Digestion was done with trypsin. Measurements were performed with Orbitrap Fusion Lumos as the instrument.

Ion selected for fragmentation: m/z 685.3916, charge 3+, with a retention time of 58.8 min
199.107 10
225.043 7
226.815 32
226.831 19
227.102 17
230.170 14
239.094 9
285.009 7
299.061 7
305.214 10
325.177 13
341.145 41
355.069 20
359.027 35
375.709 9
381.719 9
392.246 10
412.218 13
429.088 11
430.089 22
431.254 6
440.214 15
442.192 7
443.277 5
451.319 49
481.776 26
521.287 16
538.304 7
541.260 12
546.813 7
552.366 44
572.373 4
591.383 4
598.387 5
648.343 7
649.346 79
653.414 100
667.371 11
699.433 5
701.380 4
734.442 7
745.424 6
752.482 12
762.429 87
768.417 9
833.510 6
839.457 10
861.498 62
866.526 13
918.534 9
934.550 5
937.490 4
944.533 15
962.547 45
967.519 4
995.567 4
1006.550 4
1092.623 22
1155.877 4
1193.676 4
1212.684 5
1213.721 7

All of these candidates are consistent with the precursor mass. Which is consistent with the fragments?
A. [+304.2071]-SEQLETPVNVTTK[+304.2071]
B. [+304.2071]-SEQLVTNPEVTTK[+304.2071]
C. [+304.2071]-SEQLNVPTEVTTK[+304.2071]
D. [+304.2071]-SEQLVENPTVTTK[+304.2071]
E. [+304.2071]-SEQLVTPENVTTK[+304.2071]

The peptide is [+304.2071]-SEQLVTPENVTTK[+304.2071] (E).

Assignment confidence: 99%
Assigned peaks:
199.107: internal TP
227.102: internal PE
305.214: tag ion
341.145: internal PEN
392.246: b(1)
440.214: internal PENV
442.192: internal TPEN
451.319: y(1)
521.287: b(2)
538.304: y(7)-17(2+)
541.260: internal PENVT
546.813: y(7)(2+)
552.366: y(2)
649.346: b(3)
653.414: y(3)
752.482: y(4)
762.429: b(4)
861.498: b(5)
866.526: y(5)
934.550: a(6)
944.533: b(6)-18
962.547: b(6)
995.567: y(6)
1092.623: y(7)
1193.676: y(8)